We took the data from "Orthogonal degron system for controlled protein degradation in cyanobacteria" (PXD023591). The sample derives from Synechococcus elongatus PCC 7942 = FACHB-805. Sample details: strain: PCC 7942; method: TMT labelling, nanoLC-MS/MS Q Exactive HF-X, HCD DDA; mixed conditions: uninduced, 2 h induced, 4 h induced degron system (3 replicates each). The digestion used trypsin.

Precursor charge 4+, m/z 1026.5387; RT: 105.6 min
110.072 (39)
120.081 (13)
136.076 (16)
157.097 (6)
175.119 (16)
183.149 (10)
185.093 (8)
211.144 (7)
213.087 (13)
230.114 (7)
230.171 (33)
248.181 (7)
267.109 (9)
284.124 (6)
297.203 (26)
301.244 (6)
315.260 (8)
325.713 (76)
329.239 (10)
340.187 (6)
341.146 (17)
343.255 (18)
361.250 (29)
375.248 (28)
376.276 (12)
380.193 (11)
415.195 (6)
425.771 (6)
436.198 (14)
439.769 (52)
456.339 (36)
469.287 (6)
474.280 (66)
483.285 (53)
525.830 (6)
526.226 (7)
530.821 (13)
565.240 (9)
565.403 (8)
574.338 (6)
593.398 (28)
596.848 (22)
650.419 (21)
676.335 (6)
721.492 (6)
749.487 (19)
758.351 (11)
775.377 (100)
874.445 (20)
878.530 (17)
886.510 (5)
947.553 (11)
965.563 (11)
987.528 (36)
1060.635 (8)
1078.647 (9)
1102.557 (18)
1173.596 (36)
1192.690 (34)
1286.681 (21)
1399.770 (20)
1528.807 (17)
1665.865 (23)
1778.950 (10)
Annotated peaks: y1 +R at 175.12, y3 +TC[Carbamidomethyl] at 436.20, y4 +E at 565.24, y6 +PI at 775.38, y7 +V at 874.45, y8 +L at 987.53, y9 +D at 1102.56, y10 +A at 1173.60, y11 +I at 1286.68, y12 +L at 1399.77, y13 +E at 1528.81, y14 +H at 1665.87, y15 +I at 1778.95, b1 +[TMT6plex]-I at 343.26, b2 +L at 456.34, b3 +H at 593.40, b3(2+) at 297.20, b4 +G at 650.42, b4(2+) at 325.71, b5 +V at 749.49, b5(2+) at 375.25, b6 +E at 878.53, b6(2+) at 439.77, b7 +S at 965.56, b7(2+) at 483.29, b8 +L at 1078.65, b9 +N at 1192.69, b9(2+) at 596.85, y6-NH3 at 758.35, b7-H2O at 947.55, b7-H2O(2+) at 474.28, b8-H2O at 1060.64, b8-H2O(2+) at 530.82, a1 at 315.26, a3 at 565.40, a5 at 721.49, int(GV) at 157.10, int(PI-CO) at 183.15, int(PD-CO) at 185.09, int(PI) at 211.14, int(PD) at 213.09, int(HE) at 267.11, int(PIE) at 340.19, int(PDQ) at 341.15, int(IHE) at 380.19, int(PDQGQ) at 526.23, imm. H at 110.07, imm. Y at 136.08, cleaved tag at 230.17
Putative IDs:
#1 [TMT6plex]-ILHGVESLNPDQGQYSEEVIHELIADLVPIETC[Carbamidomethyl]R (high, 90%)
Chemical formula: C177[13C]4H289N46[15N]O59S; Precursor error: +9.1 ppm; Measured neutral mass: 4102.126 Da; Stretches of unproven order: P10-V19, P29-I30, T32-C33